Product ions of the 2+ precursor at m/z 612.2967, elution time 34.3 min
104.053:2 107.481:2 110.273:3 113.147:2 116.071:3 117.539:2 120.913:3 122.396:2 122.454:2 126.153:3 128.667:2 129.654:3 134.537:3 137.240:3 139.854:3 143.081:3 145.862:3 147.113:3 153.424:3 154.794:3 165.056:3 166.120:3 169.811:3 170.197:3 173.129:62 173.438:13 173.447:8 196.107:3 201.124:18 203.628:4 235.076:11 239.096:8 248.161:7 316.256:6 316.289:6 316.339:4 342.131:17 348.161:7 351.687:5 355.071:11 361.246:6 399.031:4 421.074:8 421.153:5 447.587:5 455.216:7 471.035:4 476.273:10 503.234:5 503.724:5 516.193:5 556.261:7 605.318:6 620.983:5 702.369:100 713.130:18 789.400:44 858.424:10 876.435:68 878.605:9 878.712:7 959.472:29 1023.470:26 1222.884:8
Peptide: SLM[+15.9949]SSPEDLTK - secure
Modified residues: oxidation on M3 | Monoisotopic mass: 1222.5751 Da | Precursor error: +3.0 ppm | Matched intensity: 69% | Backbone bonds with an ion: 9 of 10 | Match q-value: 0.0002 | Taxon: Homo sapiens | Order not shown by the fragments: S1-L2
Peak assignments: {"immonium M": 104.053, "y1": 147.113, "a2": 173.129, "b2": 201.124, "internal M[+15.9949]S": 235.076, "y2": 248.161, "internal PED": 342.131, "b3": 348.161, "y6 2+": 351.687, "y3": 361.246, "internal PEDL": 455.216, "y4": 476.273, "y9-H2O 2+": 503.234, "y9-NH3 2+": 503.724, "internal PEDLT": 556.261, "y5": 605.318, "y6": 702.369, "y7": 789.400, "y8-H2O": 858.424, "y8": 876.435, "y9-CH4SO": 959.472, "y9": 1023.470}

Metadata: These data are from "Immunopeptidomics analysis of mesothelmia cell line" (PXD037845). Derived from Homo sapiens. Proteolytic digestion was not part of the sample preparation. Instrument | Orbitrap Fusion.